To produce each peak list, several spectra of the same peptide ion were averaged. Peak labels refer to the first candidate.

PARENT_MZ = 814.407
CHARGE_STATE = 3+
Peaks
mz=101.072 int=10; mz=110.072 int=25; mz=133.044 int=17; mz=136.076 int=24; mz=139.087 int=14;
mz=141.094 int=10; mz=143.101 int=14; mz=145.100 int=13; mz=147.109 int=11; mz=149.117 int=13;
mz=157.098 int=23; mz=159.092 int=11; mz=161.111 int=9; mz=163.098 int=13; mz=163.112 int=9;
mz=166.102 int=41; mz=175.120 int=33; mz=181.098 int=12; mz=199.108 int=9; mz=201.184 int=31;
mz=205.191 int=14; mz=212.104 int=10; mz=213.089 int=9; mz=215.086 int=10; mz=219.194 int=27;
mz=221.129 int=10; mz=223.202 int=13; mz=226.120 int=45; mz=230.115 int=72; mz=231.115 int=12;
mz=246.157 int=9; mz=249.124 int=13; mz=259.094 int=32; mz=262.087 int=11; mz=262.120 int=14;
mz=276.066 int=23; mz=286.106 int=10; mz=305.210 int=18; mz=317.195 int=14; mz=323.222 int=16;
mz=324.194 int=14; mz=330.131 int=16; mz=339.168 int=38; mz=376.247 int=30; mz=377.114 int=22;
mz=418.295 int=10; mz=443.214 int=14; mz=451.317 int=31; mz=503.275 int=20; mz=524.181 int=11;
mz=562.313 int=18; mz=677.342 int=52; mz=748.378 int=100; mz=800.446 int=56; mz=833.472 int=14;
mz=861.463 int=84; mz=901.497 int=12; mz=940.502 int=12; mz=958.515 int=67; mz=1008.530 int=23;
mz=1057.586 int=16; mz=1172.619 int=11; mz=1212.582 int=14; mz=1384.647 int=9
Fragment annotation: immonium C(cam) = 133.044, internal-VG = 157.098, immonium W = 159.092, y1 = 175.120, internal-TP-H2O = 181.098, internal-TP = 199.108, internal-FT-CO = 221.129, internal-FT-H2O = 231.115, y2 = 246.157, internal-FT = 249.124, internal-TC[Carbamidomethyl] = 262.087, internal-C[Carbamidomethyl]D = 276.066, cleaved tag = 305.210, y3 = 317.195, b1 = 376.247, internal-TC[Carbamidomethyl]D = 377.114, y4 = 503.275, internal-FTC[Carbamidomethyl]D = 524.181, b3 = 562.313, b4 = 677.342, b5 = 748.378, y7 = 800.446, a6 = 833.472, b6 = 861.463, y8 = 901.497, y9-H2O = 940.502, y9 = 958.515, b7 = 1008.530, y10 = 1057.586, y11 = 1172.619, b10 = 1384.647
What it could be: {"[iTRAQ8plex]-AADDAIFTC[Carbamidomethyl]DVGTPTVWAAR": "very strong"}
Mods: an iTRAQ 8-plex tag on the N-terminus and carbamidomethylation on C9
Theoretical neutral mass: 2440.2000 Da
Share of listed intensity explained: 55%
Cleavages seen: 15 of 19
From protein: Pyruvate dehydrogenase [ubiquinone] (poxB, P07003)
Location: 370-389

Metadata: The sample was sourced from Escherichia coli. The peptide ions were fragmented by HCD.